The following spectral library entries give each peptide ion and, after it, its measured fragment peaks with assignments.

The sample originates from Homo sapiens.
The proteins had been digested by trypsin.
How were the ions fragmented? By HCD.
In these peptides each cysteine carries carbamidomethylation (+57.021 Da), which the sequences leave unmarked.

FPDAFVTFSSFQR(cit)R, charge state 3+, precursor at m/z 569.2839
120.081 999 "imm(F)",
781.393 278 "y6",
694.365 192 "y5",
760.368 157 "b7-H2O",
431.189 153 "b4",
607.334 139 "y4",
460.259 125 "y3",
677.330 122 "b6",
578.269 99 "b5",
778.398 94,
284.125 90 "internal PDA",
216.099 89,
550.274 87,
530.269 75,
782.410 73,
207.114 72,
922.576 71,
695.379 71,
175.120 66 "y1",
651.371 65,
649.350 63,
360.160 62 "b3",
628.427 61,
745.391 60,
221.130 58,
775.497 56,
244.166 55,
403.202 54 "a4",
613.307 53,
764.387 53,
443.239 51 "y3-NH3",
213.088 51 "internal PD",
679.315 49,
738.408 47,
1226.639 47,
129.102 46,
730.334 46,
803.393 38,
1324.552 37,
707.374 36,
928.483 36,
332.207 35 "y2",
914.447 35,
1227.933 35,
573.847 35,
175.073 34 "internal SS",
251.657 34,
341.863 34,
1029.539 34,
811.956 33,
523.715 33,
339.174 32 "y5-NH3^2",
124.943 32,
336.007 32,
853.614 32,
299.286 32,
115.205 32,
304.670 31,
217.133 31 "a2",
335.773 31,
229.119 31,
231.114 30,
201.124 30 "internal VT",
564.322 30
Confidence: 0.99